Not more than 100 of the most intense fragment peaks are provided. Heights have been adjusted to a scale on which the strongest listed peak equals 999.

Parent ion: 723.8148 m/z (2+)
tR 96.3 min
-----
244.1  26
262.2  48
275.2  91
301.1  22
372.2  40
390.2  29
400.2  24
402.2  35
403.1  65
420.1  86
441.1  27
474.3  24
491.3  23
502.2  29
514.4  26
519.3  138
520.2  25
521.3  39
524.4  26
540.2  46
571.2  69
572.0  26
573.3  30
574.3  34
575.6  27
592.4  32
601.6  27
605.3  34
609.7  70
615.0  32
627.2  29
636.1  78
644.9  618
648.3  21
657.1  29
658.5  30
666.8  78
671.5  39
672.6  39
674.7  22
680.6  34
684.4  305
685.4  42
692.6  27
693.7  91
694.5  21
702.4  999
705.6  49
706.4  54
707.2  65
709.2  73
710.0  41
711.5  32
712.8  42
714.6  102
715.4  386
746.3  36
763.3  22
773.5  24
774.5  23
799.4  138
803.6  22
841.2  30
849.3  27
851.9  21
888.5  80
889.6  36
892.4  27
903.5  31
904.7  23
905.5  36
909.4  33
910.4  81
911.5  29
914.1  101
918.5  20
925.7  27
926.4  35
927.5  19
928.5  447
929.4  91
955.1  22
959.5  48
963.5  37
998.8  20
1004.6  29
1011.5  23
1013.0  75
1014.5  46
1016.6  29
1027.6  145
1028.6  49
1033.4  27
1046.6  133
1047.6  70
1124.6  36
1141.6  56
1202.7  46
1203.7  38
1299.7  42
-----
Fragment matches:
mz,ion
275.2,y2
390.2,y3
521.3,y4
684.4,y5
799.4,y6
928.5,y7
1027.6,y8
1141.6,y9
644.9,y10++
420.1,b3
519.3,b4
648.3,b5
763.3,b6
926.4,b7
372.2,y3-H2O
910.4,y7-H2O
402.2,b3-H2O
403.1,b3-NH3
502.2,b4-NH3
746.3,b6-NH3
909.4,b7-NH3
491.3,a4
714.6,precursor-H2O++
520.2,b4 isotope
685.4,y5 isotope
927.5,b7 isotope
929.4,y7 isotope
1028.6,y8 isotope
ID: [Carbamyl]-DFNVEDYMDKK
Reliability: medium
Measured neutral mass: 1445.615 Da

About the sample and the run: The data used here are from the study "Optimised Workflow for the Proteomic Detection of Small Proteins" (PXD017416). The sample originates from Bacillus subtilis subsp. subtilis str. 168. Sample conditions: strain: 168 trp+; material: cells; extract: Lys-C digest; method: LTQ Orbitrap Elite, CID. Fragmentation | CID. Expect fragment mass errors of up to 0.5 m/z.